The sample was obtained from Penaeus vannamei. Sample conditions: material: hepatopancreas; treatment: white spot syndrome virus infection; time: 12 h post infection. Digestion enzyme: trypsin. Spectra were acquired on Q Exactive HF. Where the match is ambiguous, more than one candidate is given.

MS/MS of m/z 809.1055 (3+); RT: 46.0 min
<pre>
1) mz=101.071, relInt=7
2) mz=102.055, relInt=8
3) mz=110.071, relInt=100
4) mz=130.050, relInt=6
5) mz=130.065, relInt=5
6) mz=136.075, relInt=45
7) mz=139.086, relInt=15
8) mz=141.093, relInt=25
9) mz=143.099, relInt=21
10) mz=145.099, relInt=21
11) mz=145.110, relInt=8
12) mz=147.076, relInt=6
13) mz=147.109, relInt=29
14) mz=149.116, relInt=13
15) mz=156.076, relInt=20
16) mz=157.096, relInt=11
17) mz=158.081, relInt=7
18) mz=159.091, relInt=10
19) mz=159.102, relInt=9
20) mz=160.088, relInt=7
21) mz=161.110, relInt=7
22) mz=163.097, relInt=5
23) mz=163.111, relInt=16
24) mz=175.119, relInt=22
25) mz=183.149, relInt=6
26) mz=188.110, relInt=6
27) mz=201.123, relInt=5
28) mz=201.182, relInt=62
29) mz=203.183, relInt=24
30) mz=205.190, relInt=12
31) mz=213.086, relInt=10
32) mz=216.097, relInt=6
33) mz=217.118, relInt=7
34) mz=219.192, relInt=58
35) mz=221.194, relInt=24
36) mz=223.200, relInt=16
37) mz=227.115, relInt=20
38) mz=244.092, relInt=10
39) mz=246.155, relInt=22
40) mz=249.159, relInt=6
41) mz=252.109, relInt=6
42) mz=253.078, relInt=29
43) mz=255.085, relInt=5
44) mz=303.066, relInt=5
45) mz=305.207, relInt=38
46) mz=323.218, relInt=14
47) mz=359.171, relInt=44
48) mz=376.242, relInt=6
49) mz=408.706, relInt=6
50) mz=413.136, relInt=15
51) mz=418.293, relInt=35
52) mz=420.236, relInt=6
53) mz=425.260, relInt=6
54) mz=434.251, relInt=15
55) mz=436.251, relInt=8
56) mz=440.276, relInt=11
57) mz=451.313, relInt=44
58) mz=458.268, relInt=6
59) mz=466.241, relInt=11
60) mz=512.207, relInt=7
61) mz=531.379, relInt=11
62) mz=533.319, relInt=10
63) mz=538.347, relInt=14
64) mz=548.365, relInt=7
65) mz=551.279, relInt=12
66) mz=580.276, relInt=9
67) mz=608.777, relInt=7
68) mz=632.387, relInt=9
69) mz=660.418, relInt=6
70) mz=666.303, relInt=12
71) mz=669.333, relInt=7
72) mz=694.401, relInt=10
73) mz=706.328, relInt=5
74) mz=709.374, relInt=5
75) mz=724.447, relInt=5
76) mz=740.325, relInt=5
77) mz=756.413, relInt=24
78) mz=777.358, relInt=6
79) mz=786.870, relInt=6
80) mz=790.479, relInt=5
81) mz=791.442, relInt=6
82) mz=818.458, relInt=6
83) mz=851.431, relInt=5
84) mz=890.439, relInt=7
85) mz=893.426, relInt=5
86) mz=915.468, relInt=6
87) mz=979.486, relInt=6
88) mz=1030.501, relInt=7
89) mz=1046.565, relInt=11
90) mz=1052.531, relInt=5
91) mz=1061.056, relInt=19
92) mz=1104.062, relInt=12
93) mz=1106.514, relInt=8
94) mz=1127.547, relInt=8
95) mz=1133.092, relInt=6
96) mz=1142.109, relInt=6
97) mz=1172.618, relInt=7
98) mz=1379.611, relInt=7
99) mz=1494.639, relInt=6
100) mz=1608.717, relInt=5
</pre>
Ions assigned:
mz,ion
451.313,y1 +K[iTRAQ8plex]
538.347,y2 +S
724.447,y4 +SV
436.251,b1 +[iTRAQ8plex]-M
551.279,b2 +D
666.303,b3 +D
851.431,b9^2
979.486,b12-17^2
102.055,imm. E
First choice: [iTRAQ8plex]-MDDLK[iTRAQ8plex]ETMESVSK[iTRAQ8plex] (prob. 0.90)
Mass error: -2.5 ppm | Intensity explained: 8% | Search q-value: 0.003 | From protein: Dystonin (C7M84_001424, A0A423TTR8) | Residues: 2527-2539 | Order not shown by the fragments: L4-E9, S10-V11